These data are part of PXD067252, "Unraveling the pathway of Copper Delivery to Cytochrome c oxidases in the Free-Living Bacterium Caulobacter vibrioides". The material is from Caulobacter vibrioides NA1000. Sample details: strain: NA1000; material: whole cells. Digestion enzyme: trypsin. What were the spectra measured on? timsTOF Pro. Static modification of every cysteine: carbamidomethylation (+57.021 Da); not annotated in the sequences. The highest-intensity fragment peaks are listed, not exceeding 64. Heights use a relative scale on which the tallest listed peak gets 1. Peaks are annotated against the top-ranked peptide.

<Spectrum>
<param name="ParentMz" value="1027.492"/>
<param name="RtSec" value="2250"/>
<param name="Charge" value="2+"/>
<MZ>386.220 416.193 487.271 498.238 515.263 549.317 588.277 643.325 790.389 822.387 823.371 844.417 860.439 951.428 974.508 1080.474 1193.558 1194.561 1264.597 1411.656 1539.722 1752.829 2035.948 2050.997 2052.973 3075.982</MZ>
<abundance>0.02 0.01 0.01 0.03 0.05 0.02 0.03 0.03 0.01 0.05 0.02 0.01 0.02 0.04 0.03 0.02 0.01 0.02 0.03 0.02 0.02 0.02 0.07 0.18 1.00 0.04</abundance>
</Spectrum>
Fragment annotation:
m/z 386.220: y3
m/z 588.277: y5
m/z 822.387: y7
m/z 951.428: y8
m/z 1080.474: y9
m/z 1193.558: y10
m/z 1264.597: y11
m/z 1411.656: y12
m/z 1539.722: y13
m/z 1752.829: y15
m/z 416.193: b4
m/z 515.263: b5
m/z 643.325: b6
m/z 790.389: b7
m/z 974.508: b9
m/z 498.238: b5-NH3
m/z 844.417: b8-NH3
m/z 487.271: a5
Assignment: GLMNVQFAIEEPHSDNPR - near certain
Mods: none | Theoretical neutral mass: 2052.9687 Da | Share of listed intensity explained: 25% | Source protein: Carbamoyl phosphate synthase large chain (carB, Q9A4D6) | Position in protein: 836-853 | Neutral mass: 2052.969 Da | Stretches of unproven order: G1-M3, P12-H13, S14-D15, N16-R18